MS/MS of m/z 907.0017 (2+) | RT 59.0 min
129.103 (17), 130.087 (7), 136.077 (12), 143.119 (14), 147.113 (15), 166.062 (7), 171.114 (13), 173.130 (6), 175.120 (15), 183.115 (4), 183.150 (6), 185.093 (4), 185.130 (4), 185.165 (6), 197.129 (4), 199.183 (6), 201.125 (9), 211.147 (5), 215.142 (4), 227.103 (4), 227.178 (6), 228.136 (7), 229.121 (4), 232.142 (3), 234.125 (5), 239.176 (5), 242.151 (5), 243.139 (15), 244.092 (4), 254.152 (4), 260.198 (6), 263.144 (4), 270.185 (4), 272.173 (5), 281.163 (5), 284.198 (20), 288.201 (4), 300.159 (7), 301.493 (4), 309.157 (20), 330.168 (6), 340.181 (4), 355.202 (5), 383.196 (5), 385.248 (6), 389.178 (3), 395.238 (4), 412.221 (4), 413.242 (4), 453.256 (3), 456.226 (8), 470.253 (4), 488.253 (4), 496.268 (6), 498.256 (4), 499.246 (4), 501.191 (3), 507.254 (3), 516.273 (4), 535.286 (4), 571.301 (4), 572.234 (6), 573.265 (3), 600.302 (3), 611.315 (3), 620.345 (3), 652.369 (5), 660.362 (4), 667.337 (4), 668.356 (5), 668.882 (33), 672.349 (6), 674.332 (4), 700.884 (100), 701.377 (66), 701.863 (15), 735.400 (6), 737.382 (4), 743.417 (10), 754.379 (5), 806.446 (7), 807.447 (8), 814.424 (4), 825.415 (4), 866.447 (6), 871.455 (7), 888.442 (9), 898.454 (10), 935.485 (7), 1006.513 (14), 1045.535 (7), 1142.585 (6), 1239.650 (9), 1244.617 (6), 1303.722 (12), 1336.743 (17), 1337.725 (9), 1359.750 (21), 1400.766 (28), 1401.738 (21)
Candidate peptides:
1. GLLEPPSLAEASLM(ox)QLK, 99%
PTMs: oxidation on M14; Formula: C80H137N19O26S; Calculated mass: 1811.9703 Da; Precursor error: +10.2 ppm; Share of listed intensity explained: 37%; Backbone bonds with an ion: 10 of 16; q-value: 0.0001; Protein match: Hydroxyproline dehydrogenase (PRODH2, Q9UF12); Position in protein: 144-160; Taxon: Homo sapiens; Order not fixed by the main ion series: G1-L2, P5-L8, S12-L13, M14-Q15
What each peak is:
129.103 → y1-H2O
130.087 → y1-NH3
143.119 → a2
147.113 → y1
171.114 → b2
260.198 → y2
284.198 → b3
385.248 → a4
413.242 → b4
498.256 → int. PSLAE
535.286 → y4
668.882 → y13-CH4SO++
700.884 → y13++
735.400 → y6
806.446 → y7
807.447 → b8
935.485 → y8
1006.513 → y9
1336.743 → y13-CH4SO
1400.766 → y13

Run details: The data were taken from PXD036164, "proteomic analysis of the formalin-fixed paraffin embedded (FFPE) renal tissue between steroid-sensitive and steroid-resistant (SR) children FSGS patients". The sample comes from Homo sapiens. Recorded for this sample: material: kidney biopsy, formalin-fixed paraffin-embedded; clinical group: focal segmental glomerulosclerosis (children). The proteins had been digested by trypsin. Recorded with HCD fragmentation (instrument: Q Exactive HF).